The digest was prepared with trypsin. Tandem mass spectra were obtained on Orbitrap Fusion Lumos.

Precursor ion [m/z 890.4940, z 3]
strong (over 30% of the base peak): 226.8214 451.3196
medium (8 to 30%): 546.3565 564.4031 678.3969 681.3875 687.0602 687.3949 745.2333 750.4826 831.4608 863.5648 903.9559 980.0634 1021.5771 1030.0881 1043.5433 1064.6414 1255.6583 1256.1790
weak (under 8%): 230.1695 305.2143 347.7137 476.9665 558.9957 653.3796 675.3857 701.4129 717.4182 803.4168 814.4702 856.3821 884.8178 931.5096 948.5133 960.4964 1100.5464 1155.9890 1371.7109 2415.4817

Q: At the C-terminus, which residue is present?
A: That is lysine (K).

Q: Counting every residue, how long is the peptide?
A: Number of residues: 21.

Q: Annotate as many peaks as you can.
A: 305.2143 = tag ion, 451.3196 = y1, 546.3565 = b3, 564.4031 = y2, 678.3969 = y9²⁺, 717.4182 = b5, 750.4826 = y3, 803.4168 = b15²⁺, 831.4608 = b7, 863.5648 = y4, 884.8178 = prec-NH3³⁺, 903.9559 = b17²⁺, 948.5133 = y15²⁺, 960.4964 = b18²⁺, 1043.5433 = b9, 1064.6414 = y6, 1371.7109 = b13

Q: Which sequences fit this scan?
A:
* [TMTpro]-GLAGNGGPDGITGPHSNIWLK[TMTpro] (99%)

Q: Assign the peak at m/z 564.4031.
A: It is y2 at m/z 564.4031: the last 2 residues (LK), charge 1+.

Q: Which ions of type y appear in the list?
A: y1, y2, y3, y4, y6, y9 and y15.